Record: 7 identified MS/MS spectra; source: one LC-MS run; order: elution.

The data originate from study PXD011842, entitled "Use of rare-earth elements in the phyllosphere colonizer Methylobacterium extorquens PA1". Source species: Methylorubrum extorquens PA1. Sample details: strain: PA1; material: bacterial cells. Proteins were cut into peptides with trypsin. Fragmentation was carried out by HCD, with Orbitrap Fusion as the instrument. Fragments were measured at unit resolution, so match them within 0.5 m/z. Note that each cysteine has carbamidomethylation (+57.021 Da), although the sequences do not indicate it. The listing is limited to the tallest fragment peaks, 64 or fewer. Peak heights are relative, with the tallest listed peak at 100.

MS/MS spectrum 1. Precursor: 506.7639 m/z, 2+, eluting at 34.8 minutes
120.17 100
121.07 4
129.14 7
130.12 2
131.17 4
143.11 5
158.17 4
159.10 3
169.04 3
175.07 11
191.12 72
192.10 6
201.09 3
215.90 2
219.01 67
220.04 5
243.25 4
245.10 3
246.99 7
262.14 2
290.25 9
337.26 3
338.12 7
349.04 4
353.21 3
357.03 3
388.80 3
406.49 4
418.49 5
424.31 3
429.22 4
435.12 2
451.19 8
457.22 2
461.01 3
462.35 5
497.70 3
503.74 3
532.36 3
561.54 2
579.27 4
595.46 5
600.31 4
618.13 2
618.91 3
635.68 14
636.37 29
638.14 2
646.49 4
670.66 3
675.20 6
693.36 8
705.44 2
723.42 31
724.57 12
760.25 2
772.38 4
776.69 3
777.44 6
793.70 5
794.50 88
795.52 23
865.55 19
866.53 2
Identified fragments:
175.07	y1 +R
338.12	y2 +Y
451.19	y3 +L
579.27	y4 +Q
636.37	y5 +G
723.42	y6 +S
794.50	y7 +A
865.55	y8 +A
219.01	b2 +FA
675.20	b7
158.17	y1-NH3
705.44	y6-H2O
777.44	y7-NH3
201.09	b2-H2O
191.12	a2
262.14	a3
290.25	b3 or y4²⁺
724.57	y6 M+1
795.52	y7 M+1
866.53	y8 M+1
Match: FAASGQLYR
Estimated probability: 99%
Molecular formula: C46H69N13O13; Bond coverage: 8 of 8

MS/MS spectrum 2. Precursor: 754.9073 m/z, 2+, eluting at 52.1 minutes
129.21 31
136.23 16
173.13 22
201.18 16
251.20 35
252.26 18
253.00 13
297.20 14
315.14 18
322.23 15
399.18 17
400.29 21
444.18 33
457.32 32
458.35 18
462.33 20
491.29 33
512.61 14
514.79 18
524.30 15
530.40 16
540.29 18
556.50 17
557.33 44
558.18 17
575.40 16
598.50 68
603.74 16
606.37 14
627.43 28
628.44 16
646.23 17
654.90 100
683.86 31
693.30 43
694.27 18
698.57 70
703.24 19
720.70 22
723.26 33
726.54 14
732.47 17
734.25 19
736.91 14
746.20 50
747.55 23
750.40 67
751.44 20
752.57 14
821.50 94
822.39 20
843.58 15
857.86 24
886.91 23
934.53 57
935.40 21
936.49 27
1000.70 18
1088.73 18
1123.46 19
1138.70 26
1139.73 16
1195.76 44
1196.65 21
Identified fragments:
491.29	y4
606.37	y5 +D
693.30	y6 +S
750.40	y7 +G
821.50	y8 +A
934.53	y9 +I
1138.70	y11 +GF
1195.76	y12 +G
598.50	y12²⁺
654.90	y13²⁺ +I
698.57	y14²⁺ +S
201.18	b2 +IS
575.40	b6
129.21	y1-H2O
732.47	y7-H2O
557.33	b6-H2O
173.13	a2
400.29	a5
746.20	precursor-H2O²⁺
558.18	b6-H2O M+1
694.27	y6 M+1
751.44	y7 M+1
822.39	y8 M+1
935.40	y9 M+1
1139.73	y11 M+1
1196.65	y12 M+1
Match: ISIGGFIAGSDSTRK
Estimated probability: 99%
Molecular formula: C65H109N19O22; Bond coverage: 10 of 14

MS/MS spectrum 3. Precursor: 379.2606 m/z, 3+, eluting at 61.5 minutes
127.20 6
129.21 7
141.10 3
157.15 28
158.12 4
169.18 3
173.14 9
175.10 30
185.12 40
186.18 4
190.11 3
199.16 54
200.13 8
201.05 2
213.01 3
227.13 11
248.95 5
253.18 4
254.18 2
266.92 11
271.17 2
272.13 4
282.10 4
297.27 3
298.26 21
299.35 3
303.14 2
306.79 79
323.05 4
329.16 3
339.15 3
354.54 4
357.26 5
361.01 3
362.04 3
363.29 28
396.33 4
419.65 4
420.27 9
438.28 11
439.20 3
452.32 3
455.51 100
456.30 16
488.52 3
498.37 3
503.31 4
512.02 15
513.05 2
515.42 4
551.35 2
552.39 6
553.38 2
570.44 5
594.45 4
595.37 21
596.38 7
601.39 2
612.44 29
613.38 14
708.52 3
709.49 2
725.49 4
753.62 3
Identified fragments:
175.10	y1 +R
515.42	y4 +ALR
612.44	y5 +P
306.79	y5²⁺
725.49	y6 +L
363.29	y6²⁺
420.27	y7²⁺ +L
455.51	y8²⁺ +A
512.02	y9²⁺ +I
227.13	b2 +LI
298.26	b3 +A
157.15	y1-H2O
595.37	y5-NH3
199.16	a2
596.38	y5-NH3 M+1
613.38	y5 M+1
Match: LIALLPALRR
Estimated probability: 99%
Molecular formula: C53H98N16O11; Bond coverage: 7 of 9

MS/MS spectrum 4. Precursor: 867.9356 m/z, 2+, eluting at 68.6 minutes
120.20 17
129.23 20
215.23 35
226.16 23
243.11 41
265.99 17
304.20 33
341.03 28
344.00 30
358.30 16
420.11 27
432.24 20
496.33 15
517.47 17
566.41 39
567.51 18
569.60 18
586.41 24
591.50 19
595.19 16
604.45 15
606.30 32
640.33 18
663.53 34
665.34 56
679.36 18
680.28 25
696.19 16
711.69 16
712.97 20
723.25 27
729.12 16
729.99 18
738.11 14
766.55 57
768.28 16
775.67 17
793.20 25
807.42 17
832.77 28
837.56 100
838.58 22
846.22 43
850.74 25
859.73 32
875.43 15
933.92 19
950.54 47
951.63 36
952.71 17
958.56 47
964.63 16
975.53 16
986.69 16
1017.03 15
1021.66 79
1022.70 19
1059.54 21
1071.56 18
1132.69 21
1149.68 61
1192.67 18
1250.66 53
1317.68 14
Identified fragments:
304.20	y2 +ER
566.41	y4 +FD
665.34	y5 +V
766.55	y6 +T
837.56	y7 +A
950.54	y8 +L
1021.66	y9 +A
1149.68	y10 +Q
1250.66	y11 +T
243.11	b2 +LE
586.41	b5 +NQT
1132.69	y10-NH3
768.28	b7-NH3
215.23	a2
120.20	imm. F
567.51	y4 M+1
838.58	y7 M+1
951.63	y8 M+1
1022.70	y9 M+1
Match: LENQTQALATVFDER
Estimated probability: 99%
Molecular formula: C74H119N21O27; Bond coverage: 10 of 14

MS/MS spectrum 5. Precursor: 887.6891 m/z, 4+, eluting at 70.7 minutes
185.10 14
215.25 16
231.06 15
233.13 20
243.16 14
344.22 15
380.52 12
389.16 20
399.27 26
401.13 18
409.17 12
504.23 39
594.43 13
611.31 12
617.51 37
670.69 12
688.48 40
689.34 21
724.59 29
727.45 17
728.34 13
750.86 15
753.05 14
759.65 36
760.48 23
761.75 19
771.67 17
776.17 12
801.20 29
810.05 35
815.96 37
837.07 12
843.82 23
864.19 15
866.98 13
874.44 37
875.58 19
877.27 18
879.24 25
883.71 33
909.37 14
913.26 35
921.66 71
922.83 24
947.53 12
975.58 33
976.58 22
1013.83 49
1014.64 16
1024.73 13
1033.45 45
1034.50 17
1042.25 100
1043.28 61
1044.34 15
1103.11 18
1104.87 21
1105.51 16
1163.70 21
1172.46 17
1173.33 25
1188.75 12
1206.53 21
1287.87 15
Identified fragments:
389.16	y3 +LEK
504.23	y4 +D
617.51	y5 +I
688.48	y6 +A
759.65	y7 +A
380.52	y7²⁺
874.44	y8 +D
975.58	y9 +T
243.16	b2 +EI
864.19	b15²⁺
921.66	b16²⁺ +D
1013.83	b18²⁺ +PS
1042.25	b19²⁺ +G
1172.46	b21²⁺ +PY
611.31	b6-H2O
215.25	a2
689.34	y6 M+1
760.48	y7 M+1
875.58	y8 M+1
976.58	y9 M+1
Match: EIALSDPKEEPVRVYDPSGPYTETDAAIDLEK
Estimated probability: 90%
Molecular formula: C156H243N37O57; Bond coverage: 13 of 31

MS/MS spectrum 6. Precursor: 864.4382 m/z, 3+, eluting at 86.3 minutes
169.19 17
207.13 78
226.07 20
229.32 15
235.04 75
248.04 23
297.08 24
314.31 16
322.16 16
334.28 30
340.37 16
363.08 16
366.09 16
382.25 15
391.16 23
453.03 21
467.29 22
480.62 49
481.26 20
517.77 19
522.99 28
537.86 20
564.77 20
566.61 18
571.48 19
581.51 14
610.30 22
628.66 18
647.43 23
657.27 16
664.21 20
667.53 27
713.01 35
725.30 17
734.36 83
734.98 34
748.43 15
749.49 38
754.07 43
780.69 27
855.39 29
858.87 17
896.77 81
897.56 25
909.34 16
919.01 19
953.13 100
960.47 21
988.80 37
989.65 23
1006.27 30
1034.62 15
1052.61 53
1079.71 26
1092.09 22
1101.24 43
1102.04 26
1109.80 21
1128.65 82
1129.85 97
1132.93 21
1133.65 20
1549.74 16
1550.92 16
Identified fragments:
248.04	y2 +TK
581.51	y5 +YAV
1034.62	y10
1549.74	y15
896.77	y17²⁺ +EI
953.13	y18²⁺ +L
988.80	y19²⁺ +A
1052.61	y21²⁺ +GA
1101.24	y22²⁺ +P
1129.85	y23²⁺ +G
235.04	b2 +SF
334.28	b3 +V
391.16	b4 +G
1006.27	b21²⁺
1092.09	y22-H2O²⁺
207.13	a2
725.30	y7 or y14²⁺
858.87	precursor-H2O³⁺
1550.92	y15 M+1
Match: SFVGPGAALEITATLEHDGSGYAVTK
Estimated probability: 99%
Molecular formula: C115H179N29O39; Bond coverage: 11 of 25

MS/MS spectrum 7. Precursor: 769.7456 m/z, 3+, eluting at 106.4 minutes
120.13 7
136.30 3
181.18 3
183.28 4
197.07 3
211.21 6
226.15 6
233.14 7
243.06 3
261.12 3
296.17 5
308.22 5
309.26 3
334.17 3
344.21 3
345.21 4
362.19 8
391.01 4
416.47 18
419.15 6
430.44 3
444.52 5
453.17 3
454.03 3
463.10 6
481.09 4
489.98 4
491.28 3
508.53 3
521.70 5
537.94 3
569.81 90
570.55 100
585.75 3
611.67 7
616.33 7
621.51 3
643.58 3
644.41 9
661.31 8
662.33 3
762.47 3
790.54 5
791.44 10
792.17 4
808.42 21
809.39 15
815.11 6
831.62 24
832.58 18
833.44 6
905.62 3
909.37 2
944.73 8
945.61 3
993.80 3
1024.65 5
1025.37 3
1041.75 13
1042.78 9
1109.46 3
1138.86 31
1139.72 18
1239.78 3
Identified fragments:
621.51	y5
831.62	y7 +PL
416.47	y7²⁺
944.73	y8 +L
1041.75	y9 +P
1138.86	y10 +P
569.81	y10²⁺
1239.78	y11 +T
661.31	b6
808.42	b7 +F
226.15	b2-NH3
644.41	b6-NH3
790.54	b7-H2O
791.44	b7-NH3
120.13	imm. F
136.30	imm. Y
662.33	b6 M+1
945.61	y8 M+1
1042.78	y9 M+1
1139.72	y10 M+1
Match: QNPTGYFPYTPPLPLLYGLR
Estimated probability: 99%
Molecular formula: C112H163N25O28; Bond coverage: 8 of 19